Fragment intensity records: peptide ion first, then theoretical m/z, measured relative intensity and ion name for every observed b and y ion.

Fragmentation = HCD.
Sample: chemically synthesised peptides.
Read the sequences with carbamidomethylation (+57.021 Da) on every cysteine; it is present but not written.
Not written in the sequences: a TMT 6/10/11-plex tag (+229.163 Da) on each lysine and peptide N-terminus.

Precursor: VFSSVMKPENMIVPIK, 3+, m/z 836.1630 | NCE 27
329.2386/0.26 "b1"
376.2757/0.17 "y1"
476.3070/0.09 "b2"
586.4125/0.78 "y3"
619.3726/0.65 "b7++"
685.4810/0.26 "y4"
732.4203/0.26 "b9++"
749.4395/0.09 "b5"
789.4417/0.13 "b10++"
798.5651/0.09 "y5"
814.0045/0.09 "y10++"
854.9620/0.30 "b11++"
879.5247/0.13 "y11++"
880.4800/0.04 "b6"
911.5040/0.57 "b12++"
929.0590/0.04 "y12++"
961.0382/1.00 "b13++"
972.5750/0.09 "y13++"
1016.0909/0.13 "y14++"
1043.6484/0.09 "y7"
1066.1066/0.09 "b15++"
1089.6251/0.35 "y15++"
1269.7438/0.22 "y9"

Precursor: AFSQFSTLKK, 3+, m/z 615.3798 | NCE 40
301.2073/1.00 "b1"
367.2704/0.09 "y2++"
376.2757/0.87 "y1"
423.8125/0.12 "y3++"
448.2757/0.63 "b2"
474.3363/0.18 "y4++"
517.8524/0.21 "y5++"
535.3077/0.49 "b3"
591.3865/0.27 "y6++"
655.4158/0.15 "y7++"
663.3663/0.74 "b4"
698.9318/0.37 "y8++"
733.5336/0.29 "y2"
734.9318/0.20 "b9++"
772.4661/0.31 "y9++"
810.4348/0.36 "b5"
846.6177/0.14 "y3"
897.4668/0.22 "b6"
947.6653/0.19 "y4"
998.5145/0.26 "b7"
1034.6974/0.34 "y5"
1111.5985/0.21 "b8"
1181.7659/0.23 "y6"
1309.8243/0.04 "y7"
1396.8564/0.06 "y8"

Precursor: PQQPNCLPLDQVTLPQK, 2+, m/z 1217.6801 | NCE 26
376.2757/0.09 "y1"
455.2816/0.05 "b2"
583.3401/0.25 "b3"
601.3871/1.00 "y3"
714.4711/0.09 "y4"
794.4358/0.02 "b5"
815.5188/0.11 "y5"
914.5872/0.03 "y6"
926.5136/0.02 "y14++"
954.4665/0.03 "b6"
1042.6458/0.15 "y7"
1067.5505/0.18 "b7"
1277.6874/0.02 "b9"
1367.8096/0.08 "y10"
1392.7144/0.11 "b10"
1833.9730/0.07 "b14"

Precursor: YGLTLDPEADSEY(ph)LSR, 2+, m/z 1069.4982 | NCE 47
175.1190/0.69 "y1"
262.1510/0.25 "y2"
375.2350/0.14 "y3"
393.2336/0.60 "b1"
450.2550/1.00 "b2"
563.3391/0.46 "b3"
618.2647/0.15 "y4"
664.3867/0.34 "b4"
747.3073/0.03 "y5"
777.4708/0.07 "b5"
834.3394/0.28 "y6"
892.4977/0.41 "b6"
949.3663/0.03 "y7"
1020.4034/0.02 "y8"
1246.4988/0.08 "y10"

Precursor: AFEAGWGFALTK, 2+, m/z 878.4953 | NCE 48
301.2073/1.00 "b1"
376.2757/0.35 "y1"
448.2757/0.43 "b2"
477.3234/0.24 "y2"
577.3184/0.58 "b3"
590.4075/0.12 "y3"
648.3555/0.25 "b4"
661.4446/0.05 "y4"
705.3769/0.29 "b5"
865.5345/0.03 "y6"
891.4562/0.06 "b6"
948.4777/0.14 "b7"
1095.5461/0.05 "b8"

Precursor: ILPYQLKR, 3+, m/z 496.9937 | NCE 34
175.1190/0.50 "y1"
343.2543/0.25 "b1"
456.3383/1.00 "b2"
517.3214/0.50 "y6++"
573.8635/0.50 "y7++"
657.9311/0.25 "b7++"

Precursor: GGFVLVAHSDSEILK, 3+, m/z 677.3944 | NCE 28
344.2131/0.02 "b2"
376.2757/0.52 "y1"
489.3598/0.57 "y2"
491.2816/0.12 "b3"
505.8029/0.27 "b8++"
549.3189/0.24 "b9++"
579.3218/0.37 "y8++"
590.3500/0.47 "b4"
602.4438/0.36 "y3"
606.8323/0.35 "b10++"
614.8404/0.11 "y9++"
650.3484/0.16 "b11++"
664.3746/0.03 "y10++"
703.4340/0.89 "b5"
714.8697/0.37 "b12++"
720.9166/0.02 "y11++"
731.4865/0.18 "y4"
771.4117/0.18 "b13++"
802.5024/0.63 "b6"
818.5185/0.42 "y5"
827.9537/0.07 "b14++"
843.9850/0.02 "y13++"
873.5396/1.00 "b7"
933.5454/0.39 "y6"
1010.5984/0.04 "b8"
1020.5775/0.82 "y7"
1157.6364/0.18 "y8"
1228.6735/0.11 "y9"
1327.7419/0.02 "y10"